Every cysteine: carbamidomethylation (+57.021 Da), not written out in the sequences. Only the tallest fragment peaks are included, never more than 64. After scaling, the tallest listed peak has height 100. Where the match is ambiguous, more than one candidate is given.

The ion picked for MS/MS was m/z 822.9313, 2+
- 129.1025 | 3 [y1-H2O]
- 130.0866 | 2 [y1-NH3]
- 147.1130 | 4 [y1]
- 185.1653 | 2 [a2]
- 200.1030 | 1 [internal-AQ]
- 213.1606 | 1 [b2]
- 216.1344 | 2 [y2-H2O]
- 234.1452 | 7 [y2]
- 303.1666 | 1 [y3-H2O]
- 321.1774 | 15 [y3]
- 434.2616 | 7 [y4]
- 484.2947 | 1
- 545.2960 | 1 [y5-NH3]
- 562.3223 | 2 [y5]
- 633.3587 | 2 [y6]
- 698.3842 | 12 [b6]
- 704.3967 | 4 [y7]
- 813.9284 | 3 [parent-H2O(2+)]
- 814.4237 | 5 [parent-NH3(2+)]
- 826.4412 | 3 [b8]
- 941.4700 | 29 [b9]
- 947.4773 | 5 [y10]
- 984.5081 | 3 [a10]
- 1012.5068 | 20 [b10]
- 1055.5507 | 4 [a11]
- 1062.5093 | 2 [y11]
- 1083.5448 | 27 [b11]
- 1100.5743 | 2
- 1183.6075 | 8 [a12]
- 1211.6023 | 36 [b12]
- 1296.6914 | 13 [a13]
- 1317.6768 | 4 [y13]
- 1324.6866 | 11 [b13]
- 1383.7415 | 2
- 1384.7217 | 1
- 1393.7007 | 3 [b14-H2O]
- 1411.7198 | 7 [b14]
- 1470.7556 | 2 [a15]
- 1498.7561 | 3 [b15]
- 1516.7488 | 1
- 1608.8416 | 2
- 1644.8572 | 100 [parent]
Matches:
* LVDRVDGADAAQISSK - 99%
Precursor mass error: +0.1 ppm | Cleavages seen: 12 of 15 | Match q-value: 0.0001 | Protein: Glutaredoxin-3 (LOC113505840, A0A7E5WW12) | Location: 88-103 | Species: Trichoplusia ni | Neutral mass: 1643.848 Da | Residues the ladder does not order: L1-V2, R4-V5, G7-A8

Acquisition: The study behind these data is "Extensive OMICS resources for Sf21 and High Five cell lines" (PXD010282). The study's record names Spodoptera frugiperda and Trichoplusia ni. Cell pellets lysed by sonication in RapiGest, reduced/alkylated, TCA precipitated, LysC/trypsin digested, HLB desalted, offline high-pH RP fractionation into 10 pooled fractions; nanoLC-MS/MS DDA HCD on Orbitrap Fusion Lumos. The sample: strain: High Five; material: cells; extract: tryptic peptides, high pH reversed-phase prefractionated; method: MaxQuant Andromeda peak list, HCD FTMS. The proteins had been digested by trypsin. Multiply charged fragments may be listed at their singly charged m/z, since the data were charge-deconvoluted.